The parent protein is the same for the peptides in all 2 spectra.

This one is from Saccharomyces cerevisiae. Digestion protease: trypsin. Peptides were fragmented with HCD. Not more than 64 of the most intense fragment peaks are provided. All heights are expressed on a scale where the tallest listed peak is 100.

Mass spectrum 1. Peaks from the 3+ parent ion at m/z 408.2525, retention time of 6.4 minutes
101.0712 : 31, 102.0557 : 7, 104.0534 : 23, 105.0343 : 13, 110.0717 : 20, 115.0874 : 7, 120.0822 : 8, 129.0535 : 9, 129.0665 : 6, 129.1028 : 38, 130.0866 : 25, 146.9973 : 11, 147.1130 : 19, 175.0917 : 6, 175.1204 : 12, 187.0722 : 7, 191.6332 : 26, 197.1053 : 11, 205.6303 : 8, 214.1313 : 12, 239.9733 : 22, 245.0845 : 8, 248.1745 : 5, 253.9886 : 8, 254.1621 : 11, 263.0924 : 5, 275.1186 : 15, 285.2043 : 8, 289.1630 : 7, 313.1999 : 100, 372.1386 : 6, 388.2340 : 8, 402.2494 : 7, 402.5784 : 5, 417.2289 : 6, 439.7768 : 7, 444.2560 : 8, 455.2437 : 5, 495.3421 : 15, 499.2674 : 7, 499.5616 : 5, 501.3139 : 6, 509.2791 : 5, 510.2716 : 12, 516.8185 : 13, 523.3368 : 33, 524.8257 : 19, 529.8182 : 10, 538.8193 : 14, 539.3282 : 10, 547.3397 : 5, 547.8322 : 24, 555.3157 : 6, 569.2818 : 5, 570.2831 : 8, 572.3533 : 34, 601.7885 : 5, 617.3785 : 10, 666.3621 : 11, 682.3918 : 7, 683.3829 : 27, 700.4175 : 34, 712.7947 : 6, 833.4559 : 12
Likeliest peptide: GRVPLQARPTK (confident)
Ions assigned: 147.1130 -> y1 | 501.3139 -> y4 | 572.3533 -> y5 | 700.4175 -> y6 | 214.1313 -> b2 | 313.1999 -> b3 | 205.6303 -> b4^2 | 523.3368 -> b5 | 439.7768 -> b8^2 | 538.8193 -> b10^2 | 129.1028 -> y1-H2O | 130.0866 -> y1-NH3 | 682.3918 -> y6-H2O | 683.3829 -> y6-NH3 | 197.1053 -> b2-NH3 | 529.8182 -> b10-H2O^2 | 285.2043 -> a3 | 495.3421 -> a5 | 402.2494 -> precursor-H2O^3 | 402.5784 -> precursor-NH3^3 | 254.1621 -> internal RP | 101.0712 -> imm Q

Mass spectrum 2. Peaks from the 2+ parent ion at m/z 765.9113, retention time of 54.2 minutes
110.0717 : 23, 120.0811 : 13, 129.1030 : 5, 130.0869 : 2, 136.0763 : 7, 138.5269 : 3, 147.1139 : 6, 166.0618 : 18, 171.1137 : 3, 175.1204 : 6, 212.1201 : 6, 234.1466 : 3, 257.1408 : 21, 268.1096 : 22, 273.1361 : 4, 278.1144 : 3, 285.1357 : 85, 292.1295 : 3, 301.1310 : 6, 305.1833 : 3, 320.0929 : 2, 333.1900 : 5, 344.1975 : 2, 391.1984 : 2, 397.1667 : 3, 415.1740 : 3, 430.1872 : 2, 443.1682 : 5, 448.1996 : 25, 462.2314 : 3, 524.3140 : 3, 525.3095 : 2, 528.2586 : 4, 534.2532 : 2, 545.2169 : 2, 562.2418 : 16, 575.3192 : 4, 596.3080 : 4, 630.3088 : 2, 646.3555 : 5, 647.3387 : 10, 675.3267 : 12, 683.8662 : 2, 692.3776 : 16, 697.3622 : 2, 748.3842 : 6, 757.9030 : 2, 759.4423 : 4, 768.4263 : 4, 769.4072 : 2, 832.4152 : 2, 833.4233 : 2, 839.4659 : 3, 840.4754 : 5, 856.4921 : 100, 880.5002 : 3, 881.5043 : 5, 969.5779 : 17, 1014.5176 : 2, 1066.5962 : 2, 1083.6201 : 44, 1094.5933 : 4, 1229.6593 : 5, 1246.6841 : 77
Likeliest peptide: FHYNLPIALEASR (confident)
Ions assigned: 175.1204 -> y1 | 333.1900 -> y3 | 462.2314 -> y4 | 575.3192 -> y5 | 646.3555 -> y6 | 759.4423 -> y7 | 856.4921 -> y8 | 969.5779 -> y9 | 1083.6201 -> y10 | 1246.6841 -> y11 | 692.3776 -> y12^2 | 285.1357 -> b2 | 448.1996 -> b3 | 562.2418 -> b4 | 675.3267 -> b5 | 839.4659 -> y8-NH3 | 1066.5962 -> y10-NH3 | 1229.6593 -> y11-NH3 | 683.8662 -> y12-NH3^2 | 430.1872 -> b3-H2O | 545.2169 -> b4-NH3 | 257.1408 -> a2 | 273.1361 -> internal HY-CO | 278.1144 -> internal YN | 301.1310 -> internal HY | 391.1984 -> internal YNL | 415.1740 -> internal HYN | 524.3140 -> internal PIALE | 528.2586 -> internal HYNL | 110.0717 -> imm H | 120.0811 -> imm F | 136.0763 -> imm Y

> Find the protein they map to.
Large ribosomal subunit protein uL15m (MRPL10, P36520).

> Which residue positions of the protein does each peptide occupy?
FHYNLPIALEASR (182-194), GRVPLQARPTK (234-244).

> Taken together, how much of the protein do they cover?
The peptides cover 24 of the 322 residues, i.e. 7%.